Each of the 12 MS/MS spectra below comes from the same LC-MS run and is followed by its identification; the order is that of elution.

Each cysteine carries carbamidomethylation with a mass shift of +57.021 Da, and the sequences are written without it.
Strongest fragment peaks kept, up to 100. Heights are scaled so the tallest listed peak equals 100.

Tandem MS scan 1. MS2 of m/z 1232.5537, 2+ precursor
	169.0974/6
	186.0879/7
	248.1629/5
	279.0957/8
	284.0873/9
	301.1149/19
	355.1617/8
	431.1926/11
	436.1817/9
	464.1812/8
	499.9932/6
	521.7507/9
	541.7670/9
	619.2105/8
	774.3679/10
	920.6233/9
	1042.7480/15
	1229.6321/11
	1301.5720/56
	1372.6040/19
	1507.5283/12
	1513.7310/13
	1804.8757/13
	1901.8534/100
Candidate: GQDYVPAFDVAPDWESYEFTK
Chance of being right: 0.90
Alternatives: none
Modifications: none; Bond coverage: 8 of 20; Order not shown by the fragments: G1-Q2, P6-V10, P12-E15, S16-F19, T20-K21
Fragment ions: 1901.8534: y16, 1301.5720: y10, 301.1149: b3, 1372.6040: y11, 431.1926: int. PAFD, 774.3679: y6, 436.1817: a4, 284.0873: b3-NH3, 279.0957: int. DY, 464.1812: b4, 186.0879: b2, 169.0974: int. PA, 248.1629: y2

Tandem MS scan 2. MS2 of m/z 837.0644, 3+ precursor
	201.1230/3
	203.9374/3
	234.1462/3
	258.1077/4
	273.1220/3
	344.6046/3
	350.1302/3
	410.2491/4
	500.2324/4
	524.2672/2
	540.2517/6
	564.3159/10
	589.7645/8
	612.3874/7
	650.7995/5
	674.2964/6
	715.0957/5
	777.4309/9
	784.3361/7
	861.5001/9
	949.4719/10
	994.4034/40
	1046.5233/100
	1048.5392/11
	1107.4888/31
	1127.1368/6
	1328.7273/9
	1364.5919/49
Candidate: SVEM(ox)HHEQLAEGVPGDNVGFNVK
Chance of being right: 0.90
Alternatives: none
Modifications: oxidation on M4; Bond coverage: 8 of 22; Order not shown by the fragments: S1-Q8, E11-G12, G15-D16, N17-V18, G19-K23
Fragment ions: 1046.5233: y10, 1364.5919: b12, 994.4034: b8, 1107.4888: b9, 949.4719: y9, 564.3159: y5, 777.4309: y7, 589.7645: b10++, 258.1077: int. EQ

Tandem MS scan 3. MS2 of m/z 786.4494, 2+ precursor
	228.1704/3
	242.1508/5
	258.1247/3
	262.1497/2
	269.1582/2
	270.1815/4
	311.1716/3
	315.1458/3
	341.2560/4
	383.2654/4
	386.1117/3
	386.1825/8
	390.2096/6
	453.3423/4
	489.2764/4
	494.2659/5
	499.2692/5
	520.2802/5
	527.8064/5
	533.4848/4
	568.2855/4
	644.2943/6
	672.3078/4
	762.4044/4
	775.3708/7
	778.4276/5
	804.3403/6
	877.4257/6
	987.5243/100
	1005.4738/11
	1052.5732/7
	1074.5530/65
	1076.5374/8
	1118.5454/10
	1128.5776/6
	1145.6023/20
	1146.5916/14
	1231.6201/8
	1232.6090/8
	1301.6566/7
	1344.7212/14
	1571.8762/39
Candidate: VKLLIQNQDEMIK
Chance of being right: 0.90
Alternatives: none
Modifications: none; Bond coverage: 6 of 12; Order not shown by the fragments: V1-K2, N7-D9, E10-K13
Fragment ions: 1571.8762: parent, 1344.7212: y11, 1005.4738: y8, 1118.5454: y9, 1231.6201: y10, 877.4257: y7, 520.2802: y4, 341.2560: b3, 228.1704: b2
Looks chimeric with: IGAWASPQSSVVQSR (2+, m/z 786.91): 242.1508: b3, 262.1497: y2, 390.2096: y3, 489.2764: y4, 499.2692: b5, 987.5243: y9, 1074.5530: y10

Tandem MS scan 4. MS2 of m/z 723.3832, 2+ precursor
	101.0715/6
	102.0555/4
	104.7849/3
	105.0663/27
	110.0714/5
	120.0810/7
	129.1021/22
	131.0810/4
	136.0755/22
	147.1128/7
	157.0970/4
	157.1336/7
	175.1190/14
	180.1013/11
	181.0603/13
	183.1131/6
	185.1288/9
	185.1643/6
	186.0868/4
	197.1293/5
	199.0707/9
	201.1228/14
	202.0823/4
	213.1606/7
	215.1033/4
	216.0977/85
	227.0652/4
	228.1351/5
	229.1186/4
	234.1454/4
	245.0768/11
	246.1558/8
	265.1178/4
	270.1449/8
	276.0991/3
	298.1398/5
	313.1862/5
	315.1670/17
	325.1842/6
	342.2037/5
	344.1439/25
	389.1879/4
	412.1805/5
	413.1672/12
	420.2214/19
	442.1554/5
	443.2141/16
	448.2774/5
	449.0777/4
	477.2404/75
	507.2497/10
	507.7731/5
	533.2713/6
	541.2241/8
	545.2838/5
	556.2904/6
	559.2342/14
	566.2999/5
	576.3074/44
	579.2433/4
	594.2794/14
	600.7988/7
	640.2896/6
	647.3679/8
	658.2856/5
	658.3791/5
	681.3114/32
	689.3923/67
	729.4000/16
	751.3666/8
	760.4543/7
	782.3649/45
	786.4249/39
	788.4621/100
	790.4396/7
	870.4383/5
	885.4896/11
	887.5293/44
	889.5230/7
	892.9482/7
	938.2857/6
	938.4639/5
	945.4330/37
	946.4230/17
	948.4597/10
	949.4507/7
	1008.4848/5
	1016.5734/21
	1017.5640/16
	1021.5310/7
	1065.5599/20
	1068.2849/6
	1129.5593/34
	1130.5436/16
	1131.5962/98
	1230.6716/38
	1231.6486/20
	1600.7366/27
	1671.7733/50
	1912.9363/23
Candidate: SQVDEVVLVGGSTR
Chance of being right: 0.99
Alternatives: none
Modifications: none; Bond coverage: 10 of 13; Order not shown by the fragments: S1-Q2, G11-T13
Fragment ions: 788.4621: y8, 1131.5962: y11, 216.0977: b2, 477.2404: y5, 689.3923: y7, 576.3074: y6, 887.5293: y9, 1230.6716: y12, 344.1439: int. VDE, 129.1021: int. VG-CO, 1016.5734: y10, 1065.5599: b11-H2O, 420.2214: y4, 315.1670: b3, 443.2141: int. VDEV, 201.1228: int. EV-CO, 559.2342: b5, 175.1190: y1, 413.1672: b4-NH3, 245.0768: int. DE, 199.0707: b2-NH3, 541.2241: b5-H2O, 213.1606: int. VL, 640.2896: b6-H2O, 101.0715: imm(Q), 185.1643: int. VL-CO, 412.1805: b4-H2O, 566.2999: y11++, 228.1351: int. QV, 298.1398: b3-NH3, 157.0970: int. VG, 227.0652: int. DE-H2O, 229.1186: int. EV, 102.0555: imm(E), 215.1033: int. VD, 202.0823: int. GGS

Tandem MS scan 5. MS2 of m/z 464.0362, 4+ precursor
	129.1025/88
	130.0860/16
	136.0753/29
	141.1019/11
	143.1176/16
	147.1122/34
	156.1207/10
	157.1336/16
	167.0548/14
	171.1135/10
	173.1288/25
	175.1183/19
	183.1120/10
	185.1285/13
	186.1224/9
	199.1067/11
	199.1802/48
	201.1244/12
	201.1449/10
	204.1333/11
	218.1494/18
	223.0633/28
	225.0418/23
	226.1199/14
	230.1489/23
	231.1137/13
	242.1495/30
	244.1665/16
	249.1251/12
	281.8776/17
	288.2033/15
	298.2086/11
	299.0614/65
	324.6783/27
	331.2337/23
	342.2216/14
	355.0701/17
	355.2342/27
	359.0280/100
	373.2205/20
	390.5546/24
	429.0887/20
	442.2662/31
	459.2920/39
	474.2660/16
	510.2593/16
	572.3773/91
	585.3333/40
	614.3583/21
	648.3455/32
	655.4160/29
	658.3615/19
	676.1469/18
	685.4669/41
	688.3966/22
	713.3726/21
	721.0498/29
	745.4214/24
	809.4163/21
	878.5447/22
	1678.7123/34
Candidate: TKKAPGQSTVGLLIQLAK
Chance of being right: 0.90
Alternatives: none
Modifications: none; Bond coverage: 7 of 17; Order not shown by the fragments: T1-K2, K3-L12
Fragment ions: 572.3773: y5, 129.1025: y1-H2O, 685.4669: y6, 459.2920: y4, 147.1122: y1, 442.2662: y4-NH3, 355.2342: int. LIQ, 230.1489: b2, 331.2337: y3, 218.1494: y2, 130.0860: y1-NH3, 226.1199: int. APG, 201.1244: y2-NH3, 171.1135: b3-NH3++

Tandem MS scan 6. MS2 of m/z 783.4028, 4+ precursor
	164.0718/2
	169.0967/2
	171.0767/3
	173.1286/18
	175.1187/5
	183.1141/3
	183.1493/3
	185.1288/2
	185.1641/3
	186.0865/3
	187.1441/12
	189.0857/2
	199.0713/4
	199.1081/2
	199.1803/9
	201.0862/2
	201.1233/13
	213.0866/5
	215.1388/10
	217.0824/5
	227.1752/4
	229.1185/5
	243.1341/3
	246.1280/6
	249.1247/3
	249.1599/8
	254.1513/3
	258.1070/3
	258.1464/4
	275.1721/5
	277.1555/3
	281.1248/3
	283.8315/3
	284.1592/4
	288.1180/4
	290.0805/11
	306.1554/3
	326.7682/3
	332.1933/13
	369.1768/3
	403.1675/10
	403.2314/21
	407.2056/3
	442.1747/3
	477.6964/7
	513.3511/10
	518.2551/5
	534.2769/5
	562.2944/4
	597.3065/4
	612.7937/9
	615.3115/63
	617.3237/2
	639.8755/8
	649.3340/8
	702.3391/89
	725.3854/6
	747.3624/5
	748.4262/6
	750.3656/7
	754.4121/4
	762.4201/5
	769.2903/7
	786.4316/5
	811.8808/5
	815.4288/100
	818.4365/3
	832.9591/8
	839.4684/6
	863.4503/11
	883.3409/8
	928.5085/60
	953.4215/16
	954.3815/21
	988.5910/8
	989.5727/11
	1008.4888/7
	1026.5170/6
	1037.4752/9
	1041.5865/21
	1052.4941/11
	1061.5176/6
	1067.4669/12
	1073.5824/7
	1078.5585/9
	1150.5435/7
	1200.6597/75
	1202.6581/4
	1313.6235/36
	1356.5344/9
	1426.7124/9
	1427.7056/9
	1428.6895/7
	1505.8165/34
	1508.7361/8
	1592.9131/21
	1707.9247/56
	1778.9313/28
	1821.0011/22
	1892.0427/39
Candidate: GTLEGHNGWVTSLATTPAHPDLLLSGSRDK
Chance of being right: 0.90
Alternatives: none
Modifications: none; Bond coverage: 10 of 29; Order not shown by the fragments: G1-S12, P17-H19, P20-D21, S27-K30
Fragment ions: 1200.6597: y11, 1707.9247: y16, 1892.0427: y18, 1505.8165: y14, 1778.9313: y17, 1426.7124: b28-NH3++, 649.3340: y6, 988.5910: y9, 762.4201: y7, 1202.6581: y23-H2O++, 562.2944: y5, 258.1464: int. LSG, 407.2056: int. TPAH, 254.1513: b3-H2O, 169.0967: y4+++

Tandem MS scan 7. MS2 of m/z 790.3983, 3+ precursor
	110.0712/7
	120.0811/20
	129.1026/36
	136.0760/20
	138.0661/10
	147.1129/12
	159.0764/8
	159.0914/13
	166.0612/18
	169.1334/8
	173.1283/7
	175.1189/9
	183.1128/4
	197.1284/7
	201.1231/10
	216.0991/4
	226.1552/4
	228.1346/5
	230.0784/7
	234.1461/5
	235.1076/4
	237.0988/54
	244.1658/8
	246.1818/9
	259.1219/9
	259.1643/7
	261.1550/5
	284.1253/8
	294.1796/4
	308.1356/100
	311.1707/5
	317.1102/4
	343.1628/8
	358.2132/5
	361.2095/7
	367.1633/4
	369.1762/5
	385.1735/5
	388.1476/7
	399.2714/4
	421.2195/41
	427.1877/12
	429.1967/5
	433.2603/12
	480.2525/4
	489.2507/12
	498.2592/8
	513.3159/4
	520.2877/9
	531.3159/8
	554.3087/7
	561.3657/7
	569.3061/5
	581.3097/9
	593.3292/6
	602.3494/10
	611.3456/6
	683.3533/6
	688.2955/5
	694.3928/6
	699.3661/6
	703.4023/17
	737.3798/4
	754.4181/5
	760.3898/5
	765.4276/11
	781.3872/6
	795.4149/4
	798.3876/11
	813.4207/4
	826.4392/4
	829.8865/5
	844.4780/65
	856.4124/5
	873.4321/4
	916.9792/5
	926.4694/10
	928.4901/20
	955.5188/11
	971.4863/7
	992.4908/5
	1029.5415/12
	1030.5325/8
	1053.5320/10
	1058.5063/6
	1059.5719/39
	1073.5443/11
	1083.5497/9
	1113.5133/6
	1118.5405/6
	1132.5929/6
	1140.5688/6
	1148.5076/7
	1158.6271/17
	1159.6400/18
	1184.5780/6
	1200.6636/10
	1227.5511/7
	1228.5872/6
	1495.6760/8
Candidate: VDEDGRAIAGENITYALSGYVR
Chance of being right: 0.90
Alternatives: none
Modifications: none; Bond coverage: 9 of 21; Order not shown by the fragments: V1-I8, A9-E11, S18-V21
Fragment ions: 928.4901: y8, 136.0760: imm(Y), 1029.5415: y9, 765.4276: y7, 175.1189: y1, 581.3097: y5, 1227.5511: b12, 694.3928: y6, 1113.5133: b11, 856.4124: b8, 829.8865: b16-NH3++

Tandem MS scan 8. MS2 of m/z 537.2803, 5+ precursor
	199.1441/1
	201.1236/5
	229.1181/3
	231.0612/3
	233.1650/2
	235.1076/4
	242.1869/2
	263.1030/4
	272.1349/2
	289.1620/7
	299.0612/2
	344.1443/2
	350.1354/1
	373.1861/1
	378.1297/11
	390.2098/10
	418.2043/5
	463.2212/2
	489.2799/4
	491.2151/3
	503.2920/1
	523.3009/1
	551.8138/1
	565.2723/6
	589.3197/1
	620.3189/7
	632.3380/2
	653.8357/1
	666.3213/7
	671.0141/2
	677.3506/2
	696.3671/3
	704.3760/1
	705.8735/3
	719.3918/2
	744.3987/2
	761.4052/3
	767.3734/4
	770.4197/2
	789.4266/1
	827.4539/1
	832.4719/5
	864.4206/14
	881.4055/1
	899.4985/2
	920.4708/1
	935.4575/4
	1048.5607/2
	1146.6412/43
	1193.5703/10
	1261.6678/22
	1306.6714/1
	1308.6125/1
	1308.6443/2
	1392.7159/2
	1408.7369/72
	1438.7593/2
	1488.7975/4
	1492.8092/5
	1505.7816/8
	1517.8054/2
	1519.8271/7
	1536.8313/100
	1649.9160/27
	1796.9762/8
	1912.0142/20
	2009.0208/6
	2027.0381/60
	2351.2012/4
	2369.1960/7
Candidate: VVDPFTRKDWFDIKAPTTFENR
Chance of being right: 0.90
Alternatives: none
Modifications: none; Bond coverage: 9 of 21; Order not shown by the fragments: P4-K14, N21-R22
Fragment ions: 864.4206: y7, 289.1620: y2, 2369.1960: y19, 666.3213: y5, 565.2723: y4, 418.2043: y3, 935.4575: y8, 2351.2012: y19-H2O, 767.3734: y6, 272.1349: y2-NH3, 199.1441: b2
Looks chimeric with: IDDFIKFDTGRLVMVTGGR (4+, m/z 535.79): 229.1181: b2, 344.1443: b3, 390.2098: y4, 489.2799: y5, 491.2151: b4, 620.3189: y6, 719.3918: y7, 832.4719: y8, 1146.6412: y11, 1261.6678: y12, 1408.7369: y13, 1536.8313: y14, 1649.9160: y15, 1796.9762: y16, 1912.0142: y17, 2027.0381: y18

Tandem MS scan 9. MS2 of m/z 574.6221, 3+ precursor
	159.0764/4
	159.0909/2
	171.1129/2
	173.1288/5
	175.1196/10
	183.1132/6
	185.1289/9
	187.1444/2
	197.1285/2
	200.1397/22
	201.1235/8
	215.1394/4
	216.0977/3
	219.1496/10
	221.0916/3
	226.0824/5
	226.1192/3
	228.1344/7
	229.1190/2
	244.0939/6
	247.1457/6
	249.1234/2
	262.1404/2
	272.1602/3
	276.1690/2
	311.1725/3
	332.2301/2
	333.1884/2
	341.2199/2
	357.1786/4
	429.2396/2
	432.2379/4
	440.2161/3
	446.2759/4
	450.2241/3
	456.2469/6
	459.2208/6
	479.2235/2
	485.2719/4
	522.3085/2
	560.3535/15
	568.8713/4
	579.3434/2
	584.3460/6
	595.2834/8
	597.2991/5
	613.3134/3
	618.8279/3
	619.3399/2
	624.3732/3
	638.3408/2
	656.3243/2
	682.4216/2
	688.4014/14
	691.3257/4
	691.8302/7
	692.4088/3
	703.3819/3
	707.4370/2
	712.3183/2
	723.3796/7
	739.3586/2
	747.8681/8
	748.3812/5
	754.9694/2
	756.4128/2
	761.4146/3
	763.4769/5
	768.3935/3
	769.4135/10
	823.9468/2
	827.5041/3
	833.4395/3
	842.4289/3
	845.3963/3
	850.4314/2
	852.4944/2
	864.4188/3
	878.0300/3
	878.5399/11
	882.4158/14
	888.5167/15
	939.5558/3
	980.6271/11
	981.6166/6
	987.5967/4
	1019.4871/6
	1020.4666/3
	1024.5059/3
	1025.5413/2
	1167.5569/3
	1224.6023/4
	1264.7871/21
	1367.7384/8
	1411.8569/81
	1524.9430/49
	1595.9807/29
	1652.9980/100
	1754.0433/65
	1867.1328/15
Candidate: NLLTNFHGLDFTSDK
Chance of being right: 0.90
Alternatives: none
Modifications: none; Bond coverage: 8 of 14; Order not shown by the fragments: N1-L2, T4-F6, G8-L9, T12-S13, D14-K15
Fragment ions: 200.1397: a2, 882.4158: y8, 747.8681: y13++, 228.1344: b2, 1019.4871: y9, 597.2991: y5, 691.3257: y12++, 703.3819: b6, 864.4188: y8-H2O, 450.2241: y4, 739.3586: y13-NH3++, 712.3183: y6, 341.2199: b3, 262.1404: y2
Looks chimeric with: ALENLTGALFQRPPLISAVKR (4+, m/z 574.34): 175.1196: y1, 185.1289: b2, 560.3535: y5, 980.6271: y9, 1264.7871: y11, 1411.8569: y12, 1524.9430: y13, 1595.9807: y14, 1652.9980: y15, 1754.0433: y16, 1867.1328: y17

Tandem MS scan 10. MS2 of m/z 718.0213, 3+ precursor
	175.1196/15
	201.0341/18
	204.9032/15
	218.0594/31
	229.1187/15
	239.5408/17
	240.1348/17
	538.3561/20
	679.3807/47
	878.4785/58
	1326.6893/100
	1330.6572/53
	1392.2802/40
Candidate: GCLMGGIHGMFLAQYEVLR
Chance of being right: 0.90
Alternatives: none
Modifications: only the fixed ones; Bond coverage: 5 of 18; Order not shown by the fragments: G1-C2, L3-H8, G9-L12, A13-Q14, Y15-L18
Fragment ions: 1326.6893: y11, 878.4785: y7, 679.3807: y5, 218.0594: b2, 229.1187: int. EV, 175.1196: y1

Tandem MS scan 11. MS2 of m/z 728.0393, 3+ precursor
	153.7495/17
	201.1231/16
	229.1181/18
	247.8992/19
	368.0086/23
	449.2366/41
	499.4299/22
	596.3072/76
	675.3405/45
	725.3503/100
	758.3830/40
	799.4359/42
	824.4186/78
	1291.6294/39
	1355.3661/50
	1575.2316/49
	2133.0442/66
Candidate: IYGLNNIQAEELVEFSSGAK
Chance of being right: 0.90
Alternatives: none
Modifications: none; Bond coverage: 4 of 19; Order not shown by the fragments: I1-L12, S16-K20
Fragment ions: 725.3503: y7, 824.4186: y8, 596.3072: y6, 449.2366: y5, 229.1181: int. VE, 201.1231: y2-NH3

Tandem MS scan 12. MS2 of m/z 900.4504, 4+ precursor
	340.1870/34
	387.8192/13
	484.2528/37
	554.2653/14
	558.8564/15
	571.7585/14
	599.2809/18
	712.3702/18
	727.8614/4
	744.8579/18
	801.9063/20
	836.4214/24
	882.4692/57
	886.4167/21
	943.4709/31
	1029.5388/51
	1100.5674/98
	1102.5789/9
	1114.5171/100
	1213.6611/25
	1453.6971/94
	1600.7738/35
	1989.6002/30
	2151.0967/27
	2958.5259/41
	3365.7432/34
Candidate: LDAGMRPGSTQPLEFLDVAGGTGDIAFGLLDHAEK
Chance of being right: 0.90
Alternatives: none
Modifications: none; Bond coverage: 11 of 34; Order not shown by the fragments: L1-E14, D17-V18, A19-D24, G28-L29, H32-K35
Fragment ions: 1100.5674: y10, 1453.6971: b14, 882.4692: y8, 1029.5388: y9, 484.2528: y4, 1600.7738: b15, 340.1870: int. PLE, 943.4709: y19++, 1213.6611: y11, 836.4214: y17++, 599.2809: y5, 712.3702: y6

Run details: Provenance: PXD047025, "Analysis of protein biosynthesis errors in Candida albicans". The sample under study is from Candida albicans. The study develops mass spectrometry and bioinformatics pipelines to detect low-level amino acid misincorporation across the Candida albicans proteome. It compares a wild-type strain with an engineered strain that misincorporates leucine at high levels at CUG codons. Each lysate was split into 8 gel fractions, and the fractions were reinjected using exclusion lists. Recorded for this sample: strain: T0; genotype: wild type; material: cells; medium: YPD; time: exponential phase (OD 1.0-1.5). Digestion enzyme: trypsin. MS used: Q Exactive.